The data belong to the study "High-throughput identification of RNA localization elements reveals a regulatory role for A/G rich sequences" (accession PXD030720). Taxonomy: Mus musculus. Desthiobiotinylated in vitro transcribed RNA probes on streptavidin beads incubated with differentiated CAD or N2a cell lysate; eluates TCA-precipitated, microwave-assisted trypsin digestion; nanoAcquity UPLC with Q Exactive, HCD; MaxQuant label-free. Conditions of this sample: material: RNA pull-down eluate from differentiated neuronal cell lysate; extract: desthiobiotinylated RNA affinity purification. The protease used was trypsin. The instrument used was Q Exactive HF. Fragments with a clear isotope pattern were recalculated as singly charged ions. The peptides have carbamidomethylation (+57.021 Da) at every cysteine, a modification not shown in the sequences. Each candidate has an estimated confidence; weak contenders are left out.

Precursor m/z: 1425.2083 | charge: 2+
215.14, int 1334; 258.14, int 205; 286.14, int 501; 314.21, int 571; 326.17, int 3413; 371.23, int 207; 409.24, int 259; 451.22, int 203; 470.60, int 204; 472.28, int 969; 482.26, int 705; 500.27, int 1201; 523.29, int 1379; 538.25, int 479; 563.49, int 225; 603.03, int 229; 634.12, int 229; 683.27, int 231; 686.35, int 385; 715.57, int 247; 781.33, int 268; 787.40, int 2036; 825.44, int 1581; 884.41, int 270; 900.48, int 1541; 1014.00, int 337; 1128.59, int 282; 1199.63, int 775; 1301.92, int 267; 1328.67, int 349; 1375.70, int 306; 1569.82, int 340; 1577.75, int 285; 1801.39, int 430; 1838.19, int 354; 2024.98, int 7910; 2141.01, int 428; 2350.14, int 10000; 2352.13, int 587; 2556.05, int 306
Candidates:
1. TLVGEPLDPDQDLQEADILTYNYVK (confidence 99%)
Molecular formula: C127H197N29O45 | Precursor error: +0.1 ppm | Intensity explained: 87% | Species: Mus musculus
Assignments: 409.24 y3; 523.29 y4; 686.35 y5; 787.40 y6; 900.48 y7; 1128.59 y9; 1199.63 y10; 1328.67 y11; 1569.82 y13; 2024.98 y17; 2350.14 y20; 215.14 b2; 314.21 b3; 371.23 b4; 500.27 b5; 825.44 b8; 482.26 b5-H2O; 472.28 a5; 286.14 int. VGE; 326.17 int. PLD; 538.25 int. PLDPD